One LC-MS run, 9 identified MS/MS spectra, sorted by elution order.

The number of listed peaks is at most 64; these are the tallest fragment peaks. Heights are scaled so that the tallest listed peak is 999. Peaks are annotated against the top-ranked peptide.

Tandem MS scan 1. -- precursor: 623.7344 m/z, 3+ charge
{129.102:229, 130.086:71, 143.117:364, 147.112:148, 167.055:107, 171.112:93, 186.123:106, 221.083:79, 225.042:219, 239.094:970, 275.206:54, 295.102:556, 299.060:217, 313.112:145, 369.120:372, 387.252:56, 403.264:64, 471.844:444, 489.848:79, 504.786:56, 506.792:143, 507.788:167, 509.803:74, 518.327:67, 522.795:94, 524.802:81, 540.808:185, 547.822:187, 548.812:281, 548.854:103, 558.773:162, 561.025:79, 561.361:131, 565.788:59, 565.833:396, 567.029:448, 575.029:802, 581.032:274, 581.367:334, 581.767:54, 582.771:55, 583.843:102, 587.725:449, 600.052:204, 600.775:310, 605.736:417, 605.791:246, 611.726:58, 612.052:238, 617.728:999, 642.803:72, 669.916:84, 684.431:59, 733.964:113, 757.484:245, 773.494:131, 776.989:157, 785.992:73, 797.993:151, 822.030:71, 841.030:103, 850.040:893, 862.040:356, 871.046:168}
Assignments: y1+ +K 147.112 | y2+ +K 275.206 | y4+ +GA 403.264 | y8+ 773.494 | y8++ 387.252 | y14++ 757.484 | y16++ +GK 850.040 | y16+++ 567.029 | y17+++ +V 600.052 | b2+ +AV 171.112 | b10++ 548.854 | b13++ +GGK 669.916 | b14++ +K 733.964 | b16++ +GA 797.993 | b17++ +K 862.040 | y1-H2O+ 129.102 | y1-NH3+ 130.086 | y16-H2O++ 841.030 | a2+ 143.117 | parent-H2O+++ 617.728
Leading candidate: AVGKNKRLTKGGKKGAKK, 0.90
PTMs: none; Backbone bonds with an ion: 8 of 17; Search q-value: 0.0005; Precursor neutral mass: 1868.181 Da; Order not shown by the fragments: G3-K4, N5-K10, G11-K13, G15-A16

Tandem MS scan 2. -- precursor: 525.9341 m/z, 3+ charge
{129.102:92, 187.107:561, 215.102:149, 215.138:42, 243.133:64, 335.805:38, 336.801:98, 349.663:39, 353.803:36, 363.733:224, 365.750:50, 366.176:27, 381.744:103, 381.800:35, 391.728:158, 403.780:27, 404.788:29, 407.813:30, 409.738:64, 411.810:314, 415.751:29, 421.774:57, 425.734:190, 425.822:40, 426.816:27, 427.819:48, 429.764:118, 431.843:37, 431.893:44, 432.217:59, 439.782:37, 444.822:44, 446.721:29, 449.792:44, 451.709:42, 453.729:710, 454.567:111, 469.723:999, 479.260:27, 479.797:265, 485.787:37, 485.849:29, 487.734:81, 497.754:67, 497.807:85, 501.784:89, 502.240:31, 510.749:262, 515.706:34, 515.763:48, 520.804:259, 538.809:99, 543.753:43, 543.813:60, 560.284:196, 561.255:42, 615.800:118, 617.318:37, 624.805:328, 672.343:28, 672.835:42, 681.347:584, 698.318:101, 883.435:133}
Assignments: y3+ +ERQ 432.217 | y4+ +E 561.255 | y5+ +H 698.318 | y5++ 349.663 | y7+ +GK 883.435 | y8++ +H 510.749 | y9++ +V 560.284 | y10++ +E 624.805 | y11++ +I 681.347 | y11+++ 454.567 | b2+ +DV 215.102 | y8-NH3++ 502.240 | y10-H2O++ 615.800 | y11-H2O++ 672.343 | y11-NH3++ 672.835 | a2+ 187.107 | int EVH 366.176 | int IEVH 479.260
Leading candidate: DVIEVHGKHEERQ, 0.99
PTMs: none; Backbone bonds with an ion: 8 of 12; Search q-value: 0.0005; Precursor neutral mass: 1574.780 Da; Order not shown by the fragments: D1-V2, G7-K8, E11-Q13

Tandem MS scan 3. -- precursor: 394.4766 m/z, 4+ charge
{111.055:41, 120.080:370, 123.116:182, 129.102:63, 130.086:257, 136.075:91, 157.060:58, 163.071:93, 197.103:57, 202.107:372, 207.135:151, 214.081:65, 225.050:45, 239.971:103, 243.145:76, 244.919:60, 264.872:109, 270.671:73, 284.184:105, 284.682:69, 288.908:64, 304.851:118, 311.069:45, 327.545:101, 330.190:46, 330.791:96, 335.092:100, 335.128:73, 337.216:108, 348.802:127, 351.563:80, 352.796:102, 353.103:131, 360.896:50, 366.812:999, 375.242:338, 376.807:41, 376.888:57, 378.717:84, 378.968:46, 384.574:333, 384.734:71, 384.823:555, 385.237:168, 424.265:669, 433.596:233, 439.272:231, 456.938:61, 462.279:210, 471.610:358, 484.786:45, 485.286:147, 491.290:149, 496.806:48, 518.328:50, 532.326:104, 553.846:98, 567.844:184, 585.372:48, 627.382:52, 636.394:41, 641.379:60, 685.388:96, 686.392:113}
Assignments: y2+ +SG 163.071 | b5++ 270.671 | b9+++ 337.216 | b10+++ +A 360.896 | b11+++ +A 384.574 | b12+++ +F 433.596 | b13+++ +N 471.610 | b2-NH3+ 197.103 | b6-NH3+ 636.394 | b9-NH3++ 496.806 | b10-NH3++ 532.326 | b11-NH3++ 567.844 | b12-NH3++ 641.379 | imm(F) 120.080
Leading candidate: GRIGRLVTRAAFNSG, 0.90
PTMs: none; Backbone bonds with an ion: 6 of 14; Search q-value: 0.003; Precursor neutral mass: 1573.877 Da; Order not shown by the fragments: G1-R5, L6-R9, S14-G15

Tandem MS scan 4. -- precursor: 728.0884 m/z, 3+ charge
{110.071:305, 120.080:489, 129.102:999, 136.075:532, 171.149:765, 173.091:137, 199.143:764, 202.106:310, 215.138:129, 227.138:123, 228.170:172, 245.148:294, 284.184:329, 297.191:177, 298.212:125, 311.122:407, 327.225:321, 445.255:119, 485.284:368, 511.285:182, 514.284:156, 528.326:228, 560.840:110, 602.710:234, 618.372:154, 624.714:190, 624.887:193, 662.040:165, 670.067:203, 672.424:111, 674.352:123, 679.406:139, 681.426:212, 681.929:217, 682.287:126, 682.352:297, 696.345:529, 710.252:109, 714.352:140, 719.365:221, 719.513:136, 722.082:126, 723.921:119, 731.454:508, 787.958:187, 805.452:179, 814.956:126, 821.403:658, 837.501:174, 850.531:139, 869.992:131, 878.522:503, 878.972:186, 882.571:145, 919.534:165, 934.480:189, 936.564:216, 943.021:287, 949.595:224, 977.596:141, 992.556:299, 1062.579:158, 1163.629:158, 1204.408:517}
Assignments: y2+ +YE 311.122 | y7+ 821.403 | y8+ +L 934.480 | y9+ +K 1062.579 | y10+ +T 1163.629 | y15++ 878.972 | y16++ +K 943.021 | y17++ +V 992.556 | y17+++ 662.040 | b2+ +VV 199.143 | b3+ +V 298.212 | b8+ 882.571 | b10++ +HT 560.840 | b11++ +K 624.887 | b12++ +L 681.426 | b17++ 936.564 | y14-H2O++ 805.452 | b12-H2O++ 672.424 | b16-NH3++ 878.522 | a2+ 171.149 | parent-H2O+++ 722.082 | int PAK 297.191 | int PAKDV 511.285 | int PAKDVY 674.352 | imm(H) 110.071 | imm(Y) 136.075 | b12++ iso1 681.929
Leading candidate: VVVKEITIHTKLPAKDVYE, 0.99
PTMs: none; Backbone bonds with an ion: 9 of 18; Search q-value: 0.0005; Precursor neutral mass: 2181.243 Da; Order not shown by the fragments: E5-I8, P13-V17, Y18-E19

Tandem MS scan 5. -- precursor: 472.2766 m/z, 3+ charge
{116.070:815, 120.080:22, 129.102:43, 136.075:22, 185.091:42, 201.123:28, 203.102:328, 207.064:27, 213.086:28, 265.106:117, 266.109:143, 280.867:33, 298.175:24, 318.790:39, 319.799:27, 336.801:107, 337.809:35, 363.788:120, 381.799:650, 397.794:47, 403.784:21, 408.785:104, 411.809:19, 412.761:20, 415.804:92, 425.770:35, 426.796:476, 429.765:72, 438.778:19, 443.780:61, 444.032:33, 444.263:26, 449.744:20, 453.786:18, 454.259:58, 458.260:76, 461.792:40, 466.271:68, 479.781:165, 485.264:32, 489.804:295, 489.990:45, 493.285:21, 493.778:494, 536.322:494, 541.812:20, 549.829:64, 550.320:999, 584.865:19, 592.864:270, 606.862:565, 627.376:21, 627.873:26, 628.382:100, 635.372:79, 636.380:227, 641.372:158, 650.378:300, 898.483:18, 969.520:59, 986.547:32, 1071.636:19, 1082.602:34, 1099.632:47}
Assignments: y1+ +P 116.070 | y2+ +S 203.102 | b8++ 458.260 | b9+ +A 986.547 | b9++ 493.778 | b10+ +L 1099.632 | b10++ 550.320 | b11++ +L 606.862 | b12++ +S 650.378 | y2-H2O+ 185.091 | y3-H2O+ 298.175 | b8-NH3+ 898.483 | b8-NH3++ 449.744 | b9-NH3+ 969.520 | b9-NH3++ 485.264 | b10-NH3+ 1082.602 | b10-NH3++ 541.812 | b12-H2O++ 641.372 | a10+ 1071.636 | parent-H2O+++ 466.271 | int LS 201.123 | imm(Y) 136.075
Leading candidate: GPRRYTIAALLSP, 0.90
PTMs: none; Backbone bonds with an ion: 5 of 12; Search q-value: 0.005; Precursor neutral mass: 1413.808 Da; Order not shown by the fragments: G1-A8

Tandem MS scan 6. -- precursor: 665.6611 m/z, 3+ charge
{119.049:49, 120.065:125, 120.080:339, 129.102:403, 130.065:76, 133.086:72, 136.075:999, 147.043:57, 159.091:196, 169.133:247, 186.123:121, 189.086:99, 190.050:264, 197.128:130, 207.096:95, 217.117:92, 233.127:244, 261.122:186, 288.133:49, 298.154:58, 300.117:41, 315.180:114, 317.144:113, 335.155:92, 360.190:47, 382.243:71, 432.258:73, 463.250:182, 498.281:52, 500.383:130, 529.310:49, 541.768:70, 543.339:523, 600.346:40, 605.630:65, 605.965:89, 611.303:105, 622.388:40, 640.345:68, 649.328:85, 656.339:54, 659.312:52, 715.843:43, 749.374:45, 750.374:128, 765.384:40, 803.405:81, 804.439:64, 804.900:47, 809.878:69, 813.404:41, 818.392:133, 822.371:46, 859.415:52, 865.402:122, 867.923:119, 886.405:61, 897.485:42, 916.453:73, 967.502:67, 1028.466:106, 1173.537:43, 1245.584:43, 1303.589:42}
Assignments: y1+ +T 120.065 | y2+ +S 207.096 | y3+ +Q 335.155 | y4+ +K 463.250 | y5+ +W 649.328 | y6+ +T 750.374 | y7+ +D 865.402 | y8+ +Y 1028.466 | y10+ +FQ 1303.589 | y13++ +GKF 818.392 | y14++ +V 867.923 | y15++ +P 916.453 | y15+++ 611.303 | b2+ +YP 261.122 | b3+ +V 360.190 | b8+ 967.502 | b10+ +YD 1245.584 | y2-H2O+ 189.086 | y3-H2O+ 317.144 | y13-NH3++ 809.878 | y14-NH3++ 859.415 | a2+ 233.127 | int PV-CO 169.133 | int GK 186.123 | int PV 197.128 | int TW 288.133 | int WK 315.180 | int PVGK 382.243 | int VGKF 432.258 | int PVGKF 529.310 | imm(F) 120.080 | imm(Y) 136.075 | imm(W) 159.091
Leading candidate: YPVGKFFQYDTWKQST, 0.99
PTMs: none; Backbone bonds with an ion: 12 of 15; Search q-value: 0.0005; Precursor neutral mass: 1993.961 Da; Order not shown by the fragments: G4-F6, F7-Q8

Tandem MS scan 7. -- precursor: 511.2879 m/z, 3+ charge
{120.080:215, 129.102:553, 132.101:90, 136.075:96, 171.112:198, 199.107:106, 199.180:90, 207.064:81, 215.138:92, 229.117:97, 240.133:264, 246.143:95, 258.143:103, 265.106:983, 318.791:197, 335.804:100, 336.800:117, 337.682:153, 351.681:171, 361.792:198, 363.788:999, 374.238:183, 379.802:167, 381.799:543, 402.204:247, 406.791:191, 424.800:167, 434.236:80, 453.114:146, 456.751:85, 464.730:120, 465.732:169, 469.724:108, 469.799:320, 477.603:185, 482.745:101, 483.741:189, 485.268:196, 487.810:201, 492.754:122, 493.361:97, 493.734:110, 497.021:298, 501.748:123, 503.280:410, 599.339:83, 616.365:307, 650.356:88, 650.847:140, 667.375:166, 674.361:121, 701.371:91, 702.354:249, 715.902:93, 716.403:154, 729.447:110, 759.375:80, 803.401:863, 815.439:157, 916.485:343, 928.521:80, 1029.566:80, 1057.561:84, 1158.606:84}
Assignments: y1+ +L 132.101 | y2+ +N 246.143 | y3+ +K 374.238 | y4+ +E 503.280 | y5+ +I 616.365 | y6+ +I 729.447 | y11++ 667.375 | y12++ +P 715.902 | y12+++ 477.603 | b2+ +TP 199.107 | b6+ 674.361 | b6++ 337.682 | b7+ +E 803.401 | b7++ 402.204 | b8+ +I 916.485 | b9+ +I 1029.566 | b10+ +E 1158.606 | y2-NH3+ 229.117 | y4-H2O+ 485.268 | y5-NH3+ 599.339 | y8-NH3++ 456.751 | a2+ 171.112 | int PTRFAE 702.354 | imm(F) 120.080 | y12++ iso1 716.403
Leading candidate: TPTRFAEIIEKNL, 0.99
PTMs: none; Backbone bonds with an ion: 9 of 12; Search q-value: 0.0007; Precursor neutral mass: 1530.842 Da; Order not shown by the fragments: T3-A6

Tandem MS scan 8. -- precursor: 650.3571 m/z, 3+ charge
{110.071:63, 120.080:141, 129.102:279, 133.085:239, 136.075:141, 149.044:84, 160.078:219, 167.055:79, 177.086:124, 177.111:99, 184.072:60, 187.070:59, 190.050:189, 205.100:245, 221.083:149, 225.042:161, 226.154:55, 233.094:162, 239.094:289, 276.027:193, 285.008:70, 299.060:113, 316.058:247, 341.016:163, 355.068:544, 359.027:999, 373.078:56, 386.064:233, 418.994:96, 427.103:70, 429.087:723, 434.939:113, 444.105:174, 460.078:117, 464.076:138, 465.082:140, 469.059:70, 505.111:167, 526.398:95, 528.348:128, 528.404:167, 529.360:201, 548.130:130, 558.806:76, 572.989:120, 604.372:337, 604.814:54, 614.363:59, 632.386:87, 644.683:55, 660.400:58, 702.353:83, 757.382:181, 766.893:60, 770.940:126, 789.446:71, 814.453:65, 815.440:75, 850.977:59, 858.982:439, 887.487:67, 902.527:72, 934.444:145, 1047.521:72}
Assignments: y2+ +SA 177.086 | y6+ 660.400 | y7+ +E 789.446 | y8+ +I 902.527 | y15++ 858.982 | y15+++ 572.989 | b2+ +MT 233.094 | b8+ 934.444 | b9+ +I 1047.521 | a2+ 205.100 | parent-NH3+++ 644.683 | imm(F) 120.080
Leading candidate: MTPTRFAEIIEKNLKSA, 0.90
PTMs: none; Backbone bonds with an ion: 6 of 16; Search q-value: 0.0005; Precursor neutral mass: 1948.049 Da; Order not shown by the fragments: M1-T2, P3-E8, K12-K15, S16-A17

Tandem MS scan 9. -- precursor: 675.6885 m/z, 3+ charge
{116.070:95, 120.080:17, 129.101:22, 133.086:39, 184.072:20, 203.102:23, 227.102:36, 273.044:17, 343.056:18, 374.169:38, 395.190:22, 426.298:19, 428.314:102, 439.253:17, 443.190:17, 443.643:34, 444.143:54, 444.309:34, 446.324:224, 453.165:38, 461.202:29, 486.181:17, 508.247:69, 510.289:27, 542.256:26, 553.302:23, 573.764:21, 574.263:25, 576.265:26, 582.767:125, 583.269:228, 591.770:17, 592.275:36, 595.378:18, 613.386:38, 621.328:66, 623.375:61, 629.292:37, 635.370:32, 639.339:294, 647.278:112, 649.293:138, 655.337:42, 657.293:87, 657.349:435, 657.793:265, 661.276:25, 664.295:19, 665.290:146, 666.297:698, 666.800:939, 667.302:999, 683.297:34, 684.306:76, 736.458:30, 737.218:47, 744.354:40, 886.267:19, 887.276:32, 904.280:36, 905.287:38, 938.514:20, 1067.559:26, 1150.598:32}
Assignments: y1+ +P 116.070 | y2+ +S 203.102 | y5+ +PEF 576.265 | y7+ +PA 744.354 | b5+ 510.289 | b6+ +I 623.375 | b7+ +L 736.458 | b9+ +SD 938.514 | b10+ +E 1067.559 | y4-H2O+ 461.202 | y6-H2O+ 629.292 | b11-H2O+ 1150.598 | a6+ 595.378 | imm(F) 120.080
Leading candidate: APVELILSDETLPAPEFSP, 0.90
PTMs: none; Backbone bonds with an ion: 9 of 18; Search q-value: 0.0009; Precursor neutral mass: 2024.044 Da; Order not shown by the fragments: A1-L5, S8-D9, T11-L12, P13-A14, P15-F17

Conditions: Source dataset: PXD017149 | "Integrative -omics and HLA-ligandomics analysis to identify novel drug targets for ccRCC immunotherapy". Organism: Homo sapiens. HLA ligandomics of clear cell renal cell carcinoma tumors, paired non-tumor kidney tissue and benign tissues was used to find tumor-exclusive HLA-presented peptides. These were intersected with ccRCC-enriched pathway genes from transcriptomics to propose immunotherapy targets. Experimental condition: material: tumor tissue; clinical group: clear cell renal cell carcinoma; extract: HLA class II peptides (Tü39 and L243 immunoprecipitation). No protease step here; the peptides were measured undigested. The fragmentation method was HCD, and the measurements were made on LTQ Orbitrap.